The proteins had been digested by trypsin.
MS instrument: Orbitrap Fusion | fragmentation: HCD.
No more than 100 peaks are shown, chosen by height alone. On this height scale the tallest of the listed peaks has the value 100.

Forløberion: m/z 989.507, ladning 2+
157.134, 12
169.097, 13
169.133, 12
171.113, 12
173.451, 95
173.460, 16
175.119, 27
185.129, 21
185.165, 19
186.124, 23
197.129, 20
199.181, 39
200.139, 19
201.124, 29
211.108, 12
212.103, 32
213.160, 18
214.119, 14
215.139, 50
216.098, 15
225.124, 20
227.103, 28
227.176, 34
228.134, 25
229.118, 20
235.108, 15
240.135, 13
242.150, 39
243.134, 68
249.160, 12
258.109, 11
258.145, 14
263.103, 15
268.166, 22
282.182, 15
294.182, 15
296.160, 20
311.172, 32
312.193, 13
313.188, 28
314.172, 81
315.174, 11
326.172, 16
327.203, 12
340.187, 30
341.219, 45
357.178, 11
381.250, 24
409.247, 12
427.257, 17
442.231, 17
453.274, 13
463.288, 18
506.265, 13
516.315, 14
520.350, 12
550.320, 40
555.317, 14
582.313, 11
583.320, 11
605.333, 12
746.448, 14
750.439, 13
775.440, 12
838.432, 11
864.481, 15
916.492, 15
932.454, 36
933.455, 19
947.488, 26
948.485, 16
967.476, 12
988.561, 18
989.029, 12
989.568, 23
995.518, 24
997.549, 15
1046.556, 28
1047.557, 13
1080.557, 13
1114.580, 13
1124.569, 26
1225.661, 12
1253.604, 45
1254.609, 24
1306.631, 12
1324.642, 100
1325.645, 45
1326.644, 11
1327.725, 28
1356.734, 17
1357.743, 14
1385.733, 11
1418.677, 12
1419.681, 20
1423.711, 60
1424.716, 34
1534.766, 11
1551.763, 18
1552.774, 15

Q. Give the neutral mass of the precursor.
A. 1976.999 Da, from (m/z − 1.00728) × 2.

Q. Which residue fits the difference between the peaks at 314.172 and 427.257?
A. Peak-to-peak difference 113.085; matches leucine or isoleucine (L/I), residue mass 113.084.

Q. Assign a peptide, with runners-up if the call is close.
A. ELALQVAEEMNSLSTSKK
Estimated confidence: good, 90%

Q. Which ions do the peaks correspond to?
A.
a(2)	215.14
b(2)-H2O	225.12
b(2)	243.13
b(3)-H2O	296.16
internal ALQ	313.19
b(3)	314.17
b(3) M+1	315.17
internal LQV	341.22
b(4)-H2O	409.25
b(4)	427.26
y(4)	463.29
y(5)	550.32
b(5)	555.32
y(7)	750.44
y(8)	864.48
y(9)	995.52
y(10)	1124.57
y(11)	1253.60
y(11) M+1	1254.61
y(12)-H2O	1306.63
y(12)	1324.64
y(12) M+1	1325.65
y(12) M+2	1326.64
y(13)	1423.71
y(13) M+1	1424.72
y(14)	1551.76
y(14) M+1	1552.77

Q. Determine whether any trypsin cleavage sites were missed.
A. 1: after K17.

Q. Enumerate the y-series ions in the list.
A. y4, y5, y7, y8, y9, y10, y11, y12, y13 and y14.

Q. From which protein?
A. RNA helicase (HMPREF0397_1226, D5RDE1), residues 87 to 104.